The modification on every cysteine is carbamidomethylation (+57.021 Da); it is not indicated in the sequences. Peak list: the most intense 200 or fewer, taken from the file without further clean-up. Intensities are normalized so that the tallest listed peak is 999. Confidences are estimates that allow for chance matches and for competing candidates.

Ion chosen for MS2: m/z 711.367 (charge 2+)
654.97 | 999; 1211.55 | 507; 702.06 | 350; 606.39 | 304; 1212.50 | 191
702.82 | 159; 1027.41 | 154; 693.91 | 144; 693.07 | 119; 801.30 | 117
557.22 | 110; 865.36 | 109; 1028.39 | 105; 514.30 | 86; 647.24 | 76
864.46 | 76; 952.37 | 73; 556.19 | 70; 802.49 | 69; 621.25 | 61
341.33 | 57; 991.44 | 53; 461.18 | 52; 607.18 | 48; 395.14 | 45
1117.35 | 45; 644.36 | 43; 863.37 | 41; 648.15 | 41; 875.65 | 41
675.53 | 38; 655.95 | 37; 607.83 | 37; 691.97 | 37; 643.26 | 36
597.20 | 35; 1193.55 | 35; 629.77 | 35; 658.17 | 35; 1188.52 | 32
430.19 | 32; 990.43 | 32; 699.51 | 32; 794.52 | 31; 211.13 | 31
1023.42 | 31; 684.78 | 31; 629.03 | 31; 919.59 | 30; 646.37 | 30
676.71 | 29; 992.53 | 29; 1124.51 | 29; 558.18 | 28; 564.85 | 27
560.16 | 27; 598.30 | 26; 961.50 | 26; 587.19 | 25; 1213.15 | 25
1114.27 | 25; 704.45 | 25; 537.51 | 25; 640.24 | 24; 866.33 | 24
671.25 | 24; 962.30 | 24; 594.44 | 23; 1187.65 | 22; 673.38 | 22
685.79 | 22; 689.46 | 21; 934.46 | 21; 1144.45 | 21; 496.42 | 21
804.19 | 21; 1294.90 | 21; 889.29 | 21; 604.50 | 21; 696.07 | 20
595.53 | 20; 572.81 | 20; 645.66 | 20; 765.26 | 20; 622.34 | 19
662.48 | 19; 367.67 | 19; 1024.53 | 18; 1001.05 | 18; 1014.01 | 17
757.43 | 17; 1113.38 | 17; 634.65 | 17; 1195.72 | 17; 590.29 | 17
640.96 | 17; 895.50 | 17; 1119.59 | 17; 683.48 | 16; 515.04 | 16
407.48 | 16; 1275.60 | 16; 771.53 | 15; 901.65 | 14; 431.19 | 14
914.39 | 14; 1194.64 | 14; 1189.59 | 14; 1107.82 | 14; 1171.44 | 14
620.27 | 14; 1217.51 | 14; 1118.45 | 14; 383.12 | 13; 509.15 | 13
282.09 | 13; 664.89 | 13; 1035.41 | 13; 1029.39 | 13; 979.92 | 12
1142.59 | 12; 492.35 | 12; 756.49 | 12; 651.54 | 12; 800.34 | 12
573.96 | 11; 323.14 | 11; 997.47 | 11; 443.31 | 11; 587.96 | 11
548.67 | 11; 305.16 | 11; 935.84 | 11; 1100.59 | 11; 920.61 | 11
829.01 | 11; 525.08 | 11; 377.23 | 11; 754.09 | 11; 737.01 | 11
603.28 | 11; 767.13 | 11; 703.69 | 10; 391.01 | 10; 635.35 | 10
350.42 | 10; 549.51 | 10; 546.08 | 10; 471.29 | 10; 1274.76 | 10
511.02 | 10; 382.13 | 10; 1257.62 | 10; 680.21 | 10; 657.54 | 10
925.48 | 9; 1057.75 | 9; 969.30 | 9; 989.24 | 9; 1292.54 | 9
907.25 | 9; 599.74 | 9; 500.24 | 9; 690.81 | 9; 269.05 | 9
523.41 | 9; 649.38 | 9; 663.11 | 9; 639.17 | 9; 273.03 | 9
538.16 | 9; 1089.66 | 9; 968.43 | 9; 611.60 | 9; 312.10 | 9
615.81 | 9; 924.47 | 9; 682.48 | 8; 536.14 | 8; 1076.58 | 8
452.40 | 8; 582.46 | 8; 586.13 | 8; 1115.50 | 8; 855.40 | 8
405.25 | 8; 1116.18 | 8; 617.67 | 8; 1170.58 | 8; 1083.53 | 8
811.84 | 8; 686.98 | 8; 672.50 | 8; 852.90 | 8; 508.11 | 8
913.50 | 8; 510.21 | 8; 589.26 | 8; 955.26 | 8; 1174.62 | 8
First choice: LPPSPEPGADGVASK
Reliability: 99%
Modifications: none
Formula: C62H100N16O22
Explained intensity: 47%
Protein: Alpha/beta hydrolase fold-3 domain-containing protein (KP509_14G005800, A0A8T2TAB5)
Position in protein: 33-47
Measured neutral mass: 1420.719 Da
Marked peaks:
* 211.13 = b2
* 395.14 = b4
* 461.18 = y5
* 514.30 = y11²⁺
* 606.39 = y13²⁺
* 621.25 = b6
* 622.34 = b6 isotope
* 647.24 = y7
* 648.15 = y7 isotope
* 654.97 = y14²⁺
* 702.06 = parent-H2O²⁺
* 801.30 = y9
* 802.49 = y9 isotope
* 961.50 = b10
* 990.43 = a11
* 1027.41 = y11
* 1028.39 = y11 isotope
* 1188.52 = b13
* 1189.59 = b13 isotope
* 1193.55 = y13-H2O
* 1194.64 = y13-H2O isotope
* 1211.55 = y13
* 1212.50 = y13 isotope

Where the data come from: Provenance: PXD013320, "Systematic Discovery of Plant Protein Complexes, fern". Material from Ceratopteris richardii was analysed. Peptides were produced with trypsin as the protease. Run on Orbitrap Fusion. Fragment m/z values are accurate only to about 0.5.